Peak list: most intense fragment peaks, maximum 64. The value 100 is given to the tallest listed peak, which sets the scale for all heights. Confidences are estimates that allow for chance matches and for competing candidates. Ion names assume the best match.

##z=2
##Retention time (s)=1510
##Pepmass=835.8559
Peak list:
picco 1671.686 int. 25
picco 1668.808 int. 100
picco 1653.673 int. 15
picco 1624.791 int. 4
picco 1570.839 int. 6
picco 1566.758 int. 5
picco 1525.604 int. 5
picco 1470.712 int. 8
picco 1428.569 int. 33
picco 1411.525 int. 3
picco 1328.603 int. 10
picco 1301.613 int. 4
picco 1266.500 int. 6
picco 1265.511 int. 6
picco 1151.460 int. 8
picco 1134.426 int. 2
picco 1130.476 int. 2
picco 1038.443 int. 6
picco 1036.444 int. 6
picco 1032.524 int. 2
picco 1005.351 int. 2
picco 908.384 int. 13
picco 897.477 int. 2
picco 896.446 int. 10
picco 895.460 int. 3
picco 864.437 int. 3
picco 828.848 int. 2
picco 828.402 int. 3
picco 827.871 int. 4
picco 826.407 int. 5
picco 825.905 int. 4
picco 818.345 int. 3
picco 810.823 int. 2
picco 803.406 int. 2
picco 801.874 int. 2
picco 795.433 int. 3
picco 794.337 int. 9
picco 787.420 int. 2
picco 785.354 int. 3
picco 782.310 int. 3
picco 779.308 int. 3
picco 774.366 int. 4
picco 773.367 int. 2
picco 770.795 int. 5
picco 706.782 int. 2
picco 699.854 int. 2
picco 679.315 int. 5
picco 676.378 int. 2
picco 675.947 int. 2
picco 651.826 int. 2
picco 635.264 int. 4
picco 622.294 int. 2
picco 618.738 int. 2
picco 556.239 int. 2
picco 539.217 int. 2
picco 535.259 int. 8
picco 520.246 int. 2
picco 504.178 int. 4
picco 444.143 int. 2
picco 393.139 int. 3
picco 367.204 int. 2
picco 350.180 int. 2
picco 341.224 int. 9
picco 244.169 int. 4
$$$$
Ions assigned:
- 535.259: y4
- 622.294: y5 +S
- 679.315: y6 +G
- 794.337: y7 +D
- 908.384: y8 +N
- 1036.444: y9 +Q
- 1151.460: y10 +D
- 1265.511: y11 +N
- 1428.569: y12 +Y
- 779.308: y13^2+ +E
- 520.246: b4
- 635.264: b5 +D
- 1134.426: y10-NH3
- 1411.525: y12-NH3
- 770.795: y13-NH3^2+
Candidates:
#1 IEYNDQNDGSC(+71.04)DVK (very strong, 99%)
Mods: propionamide on C11
Calculated monoisotopic mass: 1669.6890 Da
Matched intensity: 26%
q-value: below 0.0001
Taxon: Homo sapiens

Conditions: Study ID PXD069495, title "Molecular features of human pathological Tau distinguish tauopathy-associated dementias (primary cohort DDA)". Species sampled: Homo sapiens. Sample conditions: material: cerebral cortex; clinical group: Alzheimer disease; extract: sarkosyl-insoluble fraction. Enzymatic digestion was performed using trypsin. Note that the instrument was timsTOF Pro.